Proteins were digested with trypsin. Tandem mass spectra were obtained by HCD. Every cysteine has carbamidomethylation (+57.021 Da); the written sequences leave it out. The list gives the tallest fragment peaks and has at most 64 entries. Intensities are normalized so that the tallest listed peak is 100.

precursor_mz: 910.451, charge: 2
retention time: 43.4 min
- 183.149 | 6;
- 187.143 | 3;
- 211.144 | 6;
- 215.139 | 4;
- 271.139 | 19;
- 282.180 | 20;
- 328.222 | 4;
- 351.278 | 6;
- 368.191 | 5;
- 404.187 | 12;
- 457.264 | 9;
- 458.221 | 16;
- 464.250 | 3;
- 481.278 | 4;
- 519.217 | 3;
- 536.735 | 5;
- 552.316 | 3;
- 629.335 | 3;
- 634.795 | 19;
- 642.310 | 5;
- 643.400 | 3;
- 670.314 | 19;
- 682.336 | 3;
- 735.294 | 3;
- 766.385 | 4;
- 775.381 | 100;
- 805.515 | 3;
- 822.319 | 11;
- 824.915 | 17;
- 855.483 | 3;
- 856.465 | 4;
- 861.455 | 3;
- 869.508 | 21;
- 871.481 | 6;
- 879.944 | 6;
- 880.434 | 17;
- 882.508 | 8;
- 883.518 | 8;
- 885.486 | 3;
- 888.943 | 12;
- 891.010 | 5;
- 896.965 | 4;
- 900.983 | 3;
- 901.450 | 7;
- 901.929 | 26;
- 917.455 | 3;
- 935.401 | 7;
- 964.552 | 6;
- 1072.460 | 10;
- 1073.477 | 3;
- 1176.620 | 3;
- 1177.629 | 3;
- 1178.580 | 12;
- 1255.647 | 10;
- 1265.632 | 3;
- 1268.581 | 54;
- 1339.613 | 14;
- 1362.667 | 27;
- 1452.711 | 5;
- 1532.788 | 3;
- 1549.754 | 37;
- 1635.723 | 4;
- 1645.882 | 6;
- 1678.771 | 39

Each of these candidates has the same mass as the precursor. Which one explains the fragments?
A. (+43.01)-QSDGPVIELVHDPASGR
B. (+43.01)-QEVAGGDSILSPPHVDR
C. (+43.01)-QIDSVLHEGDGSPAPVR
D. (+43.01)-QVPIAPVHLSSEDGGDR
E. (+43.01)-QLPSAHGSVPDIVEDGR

Answer: D

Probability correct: 0.99
Assignments: 775.381 = y(15)++, 1268.581 = y(12), 1549.754 = y(15), 901.929 = precursor-NH3++, 282.180 = internal-PIA, 634.795 = y(12)++, 271.139 = b(2), 670.314 = y(13)++, 824.915 = y(16)++, 1339.613 = y(13), 404.187 = y(4), 822.319 = y(8), 1072.460 = y(10), 901.450 = precursor-H2O++, 935.401 = y(9), 211.144 = internal-PI, 183.149 = internal-PI-CO, 368.191 = b(3), 536.735 = y(10)++, 1452.711 = y(14), 481.278 = b(4), 552.316 = b(5), 735.294 = y(7), 519.217 = y(5), 885.486 = b(8), 464.250 = b(4)-NH3